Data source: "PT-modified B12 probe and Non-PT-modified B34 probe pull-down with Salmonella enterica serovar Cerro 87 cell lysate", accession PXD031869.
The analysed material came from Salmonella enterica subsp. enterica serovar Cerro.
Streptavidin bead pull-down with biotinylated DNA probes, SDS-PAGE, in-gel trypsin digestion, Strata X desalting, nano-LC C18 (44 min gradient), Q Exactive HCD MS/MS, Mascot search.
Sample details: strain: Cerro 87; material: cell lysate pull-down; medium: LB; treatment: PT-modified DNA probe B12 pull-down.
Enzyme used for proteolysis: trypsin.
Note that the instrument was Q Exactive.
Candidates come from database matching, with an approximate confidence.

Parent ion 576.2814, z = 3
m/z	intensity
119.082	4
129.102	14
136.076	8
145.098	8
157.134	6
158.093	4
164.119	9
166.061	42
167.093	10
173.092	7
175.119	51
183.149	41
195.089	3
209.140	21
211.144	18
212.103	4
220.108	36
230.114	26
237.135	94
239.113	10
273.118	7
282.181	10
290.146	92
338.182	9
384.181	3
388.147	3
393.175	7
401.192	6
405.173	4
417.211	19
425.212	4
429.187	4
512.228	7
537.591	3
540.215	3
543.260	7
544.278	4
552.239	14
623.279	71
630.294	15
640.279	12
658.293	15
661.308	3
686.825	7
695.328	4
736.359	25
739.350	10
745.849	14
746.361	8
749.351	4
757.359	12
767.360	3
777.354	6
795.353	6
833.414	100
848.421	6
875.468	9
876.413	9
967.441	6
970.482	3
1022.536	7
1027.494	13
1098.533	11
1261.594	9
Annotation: 175.12: y1 +R; 290.15: y2 +D; 405.17: y3 +D; 552.24: y4 +F; 623.28: y5 +A; 736.36: y6 +I; 833.41: y7 +P; 417.21: y7(2+); 970.48: y8 +H; 1027.49: y9 +G; 1098.53: y10 +A; 1261.59: y11 +Y; 695.33: y12(2+) +Q; 745.85: y13(2+) +T; 543.26: y14(3+) +H; 237.14: b2 +VH; 338.18: b3 +T; 757.36: b7; 158.09: y1-NH3; 273.12: y2-NH3; 388.15: y3-NH3; 739.35: b7-H2O; 876.41: b8-H2O; 209.14: a2; 167.09: internal-GH-CO; 183.15: internal-PI-CO; 195.09: internal-GH; 211.14: internal-PI; 212.10: internal-TQ-H2O; 230.11: internal-TQ; 239.11: internal-HT; 282.18: internal-PIA; 393.18: internal-TQY; 429.19: internal-YAGH; 544.28: internal-PIAFD; 136.08: Imm-Y
Leading candidate: VHTQYAGHPIAFDDR (prob. 0.99)
PTMs: none | Calculated mass: 1725.8223 Da | Error: +0.0 ppm | Explained intensity: 74% | Neutral mass: 1725.822 Da | Order not shown by the fragments: none